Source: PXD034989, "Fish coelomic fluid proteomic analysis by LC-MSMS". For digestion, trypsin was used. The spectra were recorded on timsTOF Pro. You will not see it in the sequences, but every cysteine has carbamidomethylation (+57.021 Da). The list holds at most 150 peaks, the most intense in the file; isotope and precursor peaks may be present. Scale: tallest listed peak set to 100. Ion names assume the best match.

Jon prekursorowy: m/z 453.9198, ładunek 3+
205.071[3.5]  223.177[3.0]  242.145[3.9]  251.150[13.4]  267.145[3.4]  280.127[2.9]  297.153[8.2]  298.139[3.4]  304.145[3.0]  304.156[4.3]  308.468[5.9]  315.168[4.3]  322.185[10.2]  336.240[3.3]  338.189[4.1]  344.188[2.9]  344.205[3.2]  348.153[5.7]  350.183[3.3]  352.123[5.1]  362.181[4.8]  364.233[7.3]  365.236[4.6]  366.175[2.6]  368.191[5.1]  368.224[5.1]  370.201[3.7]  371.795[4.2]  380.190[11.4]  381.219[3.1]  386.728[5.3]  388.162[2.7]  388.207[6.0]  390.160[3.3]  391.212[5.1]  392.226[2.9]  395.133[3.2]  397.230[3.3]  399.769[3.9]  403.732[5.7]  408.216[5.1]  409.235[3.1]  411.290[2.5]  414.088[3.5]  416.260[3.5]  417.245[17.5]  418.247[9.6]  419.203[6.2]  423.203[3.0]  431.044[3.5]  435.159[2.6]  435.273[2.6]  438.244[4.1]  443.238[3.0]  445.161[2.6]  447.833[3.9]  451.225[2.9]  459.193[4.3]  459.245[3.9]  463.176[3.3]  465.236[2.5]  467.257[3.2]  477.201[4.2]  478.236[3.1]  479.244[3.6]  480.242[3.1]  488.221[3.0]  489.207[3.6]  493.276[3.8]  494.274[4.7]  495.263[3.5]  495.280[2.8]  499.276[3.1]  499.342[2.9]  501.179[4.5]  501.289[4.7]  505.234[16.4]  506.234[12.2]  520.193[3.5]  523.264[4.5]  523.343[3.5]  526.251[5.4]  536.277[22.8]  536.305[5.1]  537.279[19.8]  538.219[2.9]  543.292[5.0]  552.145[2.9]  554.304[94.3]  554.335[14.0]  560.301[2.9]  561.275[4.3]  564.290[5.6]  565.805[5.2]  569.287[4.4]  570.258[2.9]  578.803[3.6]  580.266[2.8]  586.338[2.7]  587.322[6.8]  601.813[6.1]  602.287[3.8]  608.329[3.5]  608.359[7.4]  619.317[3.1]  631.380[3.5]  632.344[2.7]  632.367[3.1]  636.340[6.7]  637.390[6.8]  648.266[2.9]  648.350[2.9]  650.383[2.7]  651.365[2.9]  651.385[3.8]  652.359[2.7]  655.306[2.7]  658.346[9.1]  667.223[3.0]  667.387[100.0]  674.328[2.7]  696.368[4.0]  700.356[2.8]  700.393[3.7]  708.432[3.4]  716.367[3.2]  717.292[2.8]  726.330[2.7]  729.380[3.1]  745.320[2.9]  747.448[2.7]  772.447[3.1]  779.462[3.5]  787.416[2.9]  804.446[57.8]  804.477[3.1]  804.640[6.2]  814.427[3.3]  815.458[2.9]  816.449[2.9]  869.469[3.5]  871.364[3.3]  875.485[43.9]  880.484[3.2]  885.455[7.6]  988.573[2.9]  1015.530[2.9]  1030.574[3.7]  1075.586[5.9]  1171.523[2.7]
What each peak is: 251.150 is HL internal, 267.145 is b3-H2O, 297.153 is LNS-H2O internal, 304.156 is y2, 315.168 is LNS internal, 322.185 is LAH internal, 362.181 is HLE-H2O internal, 364.233 is LHL internal, 380.190 is HLE internal, 388.207 is HLH internal, 403.732 is b8 2+, 417.245 is y3, 418.247 is y3 isotope, 435.273 is LAHL internal, 438.244 is y7 2+, 459.245 is AHLH internal, 467.257 is b5-H2O, 493.276 is LHLE internal, 501.289 is HLHL internal, 554.304 is y4, 667.387 is y5, 787.416 is y6-NH3, 804.446 is y6, 875.485 is y7, 988.573 is y8, 1075.586 is y9
Best hit: GLNSLAHLHLER
Estimated confidence: confident, 99%
PTMs: none; Formula: C59H98N20O17; Monoisotopic mass: 1358.7419 Da; Mass error: -3.2 ppm; Matched intensity: 45%; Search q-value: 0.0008; Measured neutral mass: 1358.738 Da; Order not fixed by the main ion series: G1-N3, E11-R12